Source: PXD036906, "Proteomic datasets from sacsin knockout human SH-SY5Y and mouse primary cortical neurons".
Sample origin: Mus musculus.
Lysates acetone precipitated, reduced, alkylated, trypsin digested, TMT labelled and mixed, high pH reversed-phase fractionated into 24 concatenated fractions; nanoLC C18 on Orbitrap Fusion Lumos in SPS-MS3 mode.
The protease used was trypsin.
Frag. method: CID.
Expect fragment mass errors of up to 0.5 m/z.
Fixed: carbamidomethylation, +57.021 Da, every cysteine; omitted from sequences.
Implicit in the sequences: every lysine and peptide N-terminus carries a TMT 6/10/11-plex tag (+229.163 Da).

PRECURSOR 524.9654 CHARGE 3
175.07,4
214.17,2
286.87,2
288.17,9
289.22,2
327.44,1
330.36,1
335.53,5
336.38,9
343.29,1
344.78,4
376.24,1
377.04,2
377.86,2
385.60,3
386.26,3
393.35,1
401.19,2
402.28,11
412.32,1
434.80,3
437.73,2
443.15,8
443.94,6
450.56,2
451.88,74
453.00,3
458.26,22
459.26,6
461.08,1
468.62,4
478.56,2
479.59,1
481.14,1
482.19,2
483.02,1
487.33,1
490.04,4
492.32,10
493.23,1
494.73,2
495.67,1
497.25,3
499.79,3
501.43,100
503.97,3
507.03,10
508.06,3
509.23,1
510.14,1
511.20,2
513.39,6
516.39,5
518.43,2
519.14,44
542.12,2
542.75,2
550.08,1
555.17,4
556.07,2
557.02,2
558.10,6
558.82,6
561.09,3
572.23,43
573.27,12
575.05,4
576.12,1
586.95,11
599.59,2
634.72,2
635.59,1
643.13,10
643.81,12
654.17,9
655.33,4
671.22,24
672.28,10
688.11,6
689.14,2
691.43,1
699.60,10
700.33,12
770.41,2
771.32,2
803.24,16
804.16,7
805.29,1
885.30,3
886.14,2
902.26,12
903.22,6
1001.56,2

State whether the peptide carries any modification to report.
None.

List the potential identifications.
DETLDVVNGLLR, probability 0.99

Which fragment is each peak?
175.07 = y1, 288.17 = y2, 336.38 = y6^2, 385.60 = y7^2, 401.19 = y3, 402.28 = b5^2, 443.15 = y8^2, 451.88 = b6^2, 458.26 = y4, 459.26 = y4 iso1, 492.32 = b7-18^2, 499.79 = y9^2, 501.43 = b7^2, 519.14 = precursor-18^3, 555.17 = y5-17, 572.23 = y5, 573.27 = y5 iso1, 575.05 = b3, 576.12 = b3 iso1, 586.95 = b9^2, 643.81 = b10^2, 654.17 = y6-17, 655.33 = y6-17 iso1, 671.22 = y6, 672.28 = y6 iso1, 688.11 = b4, 689.14 = b4 iso1, 700.33 = b11^2, 770.41 = y7, 803.24 = b5, 804.16 = b5 iso1, 885.30 = y8, 886.14 = y8 iso1, 902.26 = b6, 903.22 = b6 iso1

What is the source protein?
7-methylguanosine phosphate-specific 5'-nucleotidase (Nt5c3b, Q3UFY7), residues 275 to 286.

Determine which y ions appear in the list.
y1, y2, y3, y4, y5, y6, y7, y8 and y9.

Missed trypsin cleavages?
None were missed.